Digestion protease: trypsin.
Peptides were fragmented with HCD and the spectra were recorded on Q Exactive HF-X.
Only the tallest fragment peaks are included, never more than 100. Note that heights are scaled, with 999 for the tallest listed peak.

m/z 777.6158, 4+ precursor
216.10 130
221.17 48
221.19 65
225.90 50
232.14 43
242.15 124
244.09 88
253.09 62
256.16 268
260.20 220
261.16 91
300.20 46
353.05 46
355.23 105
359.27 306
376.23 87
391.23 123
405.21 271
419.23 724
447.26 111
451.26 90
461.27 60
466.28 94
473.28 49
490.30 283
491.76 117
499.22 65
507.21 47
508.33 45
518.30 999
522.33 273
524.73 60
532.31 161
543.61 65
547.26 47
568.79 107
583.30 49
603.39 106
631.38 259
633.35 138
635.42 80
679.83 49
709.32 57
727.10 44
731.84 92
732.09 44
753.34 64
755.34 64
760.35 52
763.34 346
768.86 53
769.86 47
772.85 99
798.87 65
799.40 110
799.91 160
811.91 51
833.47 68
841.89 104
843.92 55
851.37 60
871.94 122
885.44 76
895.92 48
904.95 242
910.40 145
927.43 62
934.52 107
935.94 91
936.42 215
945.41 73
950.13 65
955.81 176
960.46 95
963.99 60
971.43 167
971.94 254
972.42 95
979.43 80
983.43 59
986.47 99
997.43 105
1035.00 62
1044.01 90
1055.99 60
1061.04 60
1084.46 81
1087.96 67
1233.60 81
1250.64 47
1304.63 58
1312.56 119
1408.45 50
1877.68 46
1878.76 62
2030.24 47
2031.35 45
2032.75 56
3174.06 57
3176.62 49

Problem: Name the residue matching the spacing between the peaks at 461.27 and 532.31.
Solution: The gap equals 71.04 and corresponds to alanine (A), which has a residue mass of 71.04.

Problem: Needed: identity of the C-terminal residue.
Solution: K = lysine.

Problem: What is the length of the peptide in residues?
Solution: Residue count: 28.

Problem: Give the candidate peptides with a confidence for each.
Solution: RFQDSEFSSSQGEDEKTSQTSLTASINK, 99%

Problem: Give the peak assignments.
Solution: 261.16: y2 | 461.27: y4 | 499.22: b8++ | 532.31: y5 | 547.26: b4 | 633.35: y6 | 763.34: b6 | 811.91: y15++ | 833.47: y8 | 904.95: y17++ | 910.40: b7 | 934.52: y9 | 960.46: y18-NH3++ | 979.43: b8-H2O | 997.43: b8 | 1055.99: y20++ | 1084.46: b9 | 1250.64: y12

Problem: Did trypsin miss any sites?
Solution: 2 (after R1 and K16).